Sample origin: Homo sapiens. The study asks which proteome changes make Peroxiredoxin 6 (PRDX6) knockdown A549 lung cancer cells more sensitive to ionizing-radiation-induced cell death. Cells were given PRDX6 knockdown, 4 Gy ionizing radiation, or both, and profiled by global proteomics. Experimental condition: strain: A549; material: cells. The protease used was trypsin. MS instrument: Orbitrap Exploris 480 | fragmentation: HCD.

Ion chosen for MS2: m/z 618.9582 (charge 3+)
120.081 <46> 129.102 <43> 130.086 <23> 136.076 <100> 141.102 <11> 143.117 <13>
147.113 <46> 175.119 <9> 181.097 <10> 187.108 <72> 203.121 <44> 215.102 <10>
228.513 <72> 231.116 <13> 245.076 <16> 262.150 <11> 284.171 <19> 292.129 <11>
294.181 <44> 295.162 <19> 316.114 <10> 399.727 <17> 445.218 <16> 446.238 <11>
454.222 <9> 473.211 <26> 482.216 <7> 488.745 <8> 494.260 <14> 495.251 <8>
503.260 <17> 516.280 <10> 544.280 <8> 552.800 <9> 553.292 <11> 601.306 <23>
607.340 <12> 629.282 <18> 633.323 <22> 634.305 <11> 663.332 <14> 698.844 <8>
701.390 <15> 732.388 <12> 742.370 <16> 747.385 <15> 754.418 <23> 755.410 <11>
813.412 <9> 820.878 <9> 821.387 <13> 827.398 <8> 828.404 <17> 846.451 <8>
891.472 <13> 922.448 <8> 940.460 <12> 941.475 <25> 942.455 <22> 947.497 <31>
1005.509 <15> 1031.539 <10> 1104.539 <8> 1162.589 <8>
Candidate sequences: {"DVDEAYMNK(+57.02)VELESR": 0.70}
Neutral mass: 1853.853 Da
Marked peaks:
ion	m/z
y1 +R	175.119
y2 +S	262.150
y5 +ELE	633.323
y6 +V	732.388
y8 +NK(+57.02)	1031.539
y8++	516.280
y9 +M	1162.589
y10++ +Y	663.332
y11++ +A	698.844
y13++ +DE	820.878
b2 +DV	215.102
a2	187.108
int DEA	316.114
imm. Y	136.076
y13++ 13C	821.387